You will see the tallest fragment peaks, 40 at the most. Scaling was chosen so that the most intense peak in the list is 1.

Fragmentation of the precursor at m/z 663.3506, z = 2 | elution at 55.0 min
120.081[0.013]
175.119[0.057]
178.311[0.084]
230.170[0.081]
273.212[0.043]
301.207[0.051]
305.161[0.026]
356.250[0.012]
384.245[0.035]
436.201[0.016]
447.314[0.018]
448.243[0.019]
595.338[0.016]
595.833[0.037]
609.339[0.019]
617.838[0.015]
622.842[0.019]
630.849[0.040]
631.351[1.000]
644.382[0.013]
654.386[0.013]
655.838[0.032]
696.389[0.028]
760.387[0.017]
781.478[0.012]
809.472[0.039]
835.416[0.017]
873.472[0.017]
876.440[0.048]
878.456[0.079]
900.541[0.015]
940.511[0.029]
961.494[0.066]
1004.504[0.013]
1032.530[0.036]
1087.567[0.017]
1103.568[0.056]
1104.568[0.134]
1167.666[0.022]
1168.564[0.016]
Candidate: [TMT6plex]-AM[Oxidation]PNTLMFR
Est. probability: 99%
Mods: a TMT 6/10/11-plex tag on the N-terminus and oxidation on M2 | Molecular formula: C55[13C]4H97N14[15N]O15S2 | Error: +2.4 ppm | Matched intensity: 71% | Backbone bonds with an ion: 6 of 8 | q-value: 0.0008 | Neutral mass: 1324.687 Da
Ions assigned:
631.351  p-CH4SO++
230.170  whole tag
878.456  y7
961.494  y8-CH4SO
175.119  y1
301.207  b1
273.212  a1
809.472  b6-CH4SO
384.245  b2-CH4SO
940.511  b7-CH4SO
696.389  b5-CH4SO
305.161  y2-NH3
448.243  b2
760.387  b5
873.472  b6
436.201  y3-NH3
595.338  b4-CH4SO
1004.504  b7
120.081  imm F

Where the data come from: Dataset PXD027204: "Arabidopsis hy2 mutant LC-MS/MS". Sample origin: Arabidopsis thaliana. The study asks how the phytochromobilin synthase gene HY2 takes part in the salt stress response of Arabidopsis. Seedlings of wild type (Col-4) and the hy2 mutant were treated with 200 mM NaCl or water (mock) for 5 h. Proteins were compared by TMT6-labelled quantitative proteomics with peptide pre-fractionation. Conditions of this sample: strain: Col-4; material: seedlings; genotype: wild type; medium: half-strength Murashige and Skoog, 1% sucrose, agar; fraction: 5. Digestion enzyme: trypsin. Mass spectrometer Orbitrap Fusion Lumos, fragmentation HCD.